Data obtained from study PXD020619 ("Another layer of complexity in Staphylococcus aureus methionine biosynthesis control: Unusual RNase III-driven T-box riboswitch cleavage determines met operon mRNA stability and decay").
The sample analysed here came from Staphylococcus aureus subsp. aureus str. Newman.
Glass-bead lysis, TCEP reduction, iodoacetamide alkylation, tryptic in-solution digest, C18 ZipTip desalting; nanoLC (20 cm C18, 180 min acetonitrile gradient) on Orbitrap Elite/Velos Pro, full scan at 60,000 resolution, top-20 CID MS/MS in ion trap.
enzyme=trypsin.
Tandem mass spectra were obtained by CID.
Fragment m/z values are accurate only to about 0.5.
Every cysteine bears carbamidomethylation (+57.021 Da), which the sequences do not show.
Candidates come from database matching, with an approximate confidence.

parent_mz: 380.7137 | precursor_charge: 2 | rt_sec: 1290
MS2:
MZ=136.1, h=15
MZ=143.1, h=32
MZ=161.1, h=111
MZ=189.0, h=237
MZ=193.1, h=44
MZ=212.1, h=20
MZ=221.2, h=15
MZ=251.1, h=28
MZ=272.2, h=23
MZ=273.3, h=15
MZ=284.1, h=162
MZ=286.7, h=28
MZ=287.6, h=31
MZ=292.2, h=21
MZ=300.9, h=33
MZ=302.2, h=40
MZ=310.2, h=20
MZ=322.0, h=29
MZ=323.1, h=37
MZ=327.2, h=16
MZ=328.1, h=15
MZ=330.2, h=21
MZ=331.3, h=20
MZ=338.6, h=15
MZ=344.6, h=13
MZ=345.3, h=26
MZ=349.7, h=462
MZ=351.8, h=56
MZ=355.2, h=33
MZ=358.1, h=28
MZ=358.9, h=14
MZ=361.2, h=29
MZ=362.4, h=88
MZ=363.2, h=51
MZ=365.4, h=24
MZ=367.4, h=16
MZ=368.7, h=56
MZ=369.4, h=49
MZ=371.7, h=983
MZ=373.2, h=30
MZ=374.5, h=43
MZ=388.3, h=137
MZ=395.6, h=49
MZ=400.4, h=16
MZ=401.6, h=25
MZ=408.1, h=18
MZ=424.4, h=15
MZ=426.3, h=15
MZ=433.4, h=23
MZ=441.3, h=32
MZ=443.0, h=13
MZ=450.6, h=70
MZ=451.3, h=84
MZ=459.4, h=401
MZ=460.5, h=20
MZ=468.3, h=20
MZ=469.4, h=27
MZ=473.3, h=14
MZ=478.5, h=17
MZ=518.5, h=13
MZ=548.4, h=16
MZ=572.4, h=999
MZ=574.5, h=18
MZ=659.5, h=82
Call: TSGR[+10.0083]GHK[+8.0142] (0.35); else TSLAPGSK (0.25)
The fragments do not clearly separate these candidates.
Precursor neutral mass: 759.413 Da
Peak identities for the leading candidate: 572.4 is y5+; 371.7 is p-H2O++; 189.0 is b2+; 161.1 is a2+; 451.3 is b5-H2O+; 659.5 is y6+; 469.4 is b5+; 292.2 is y2+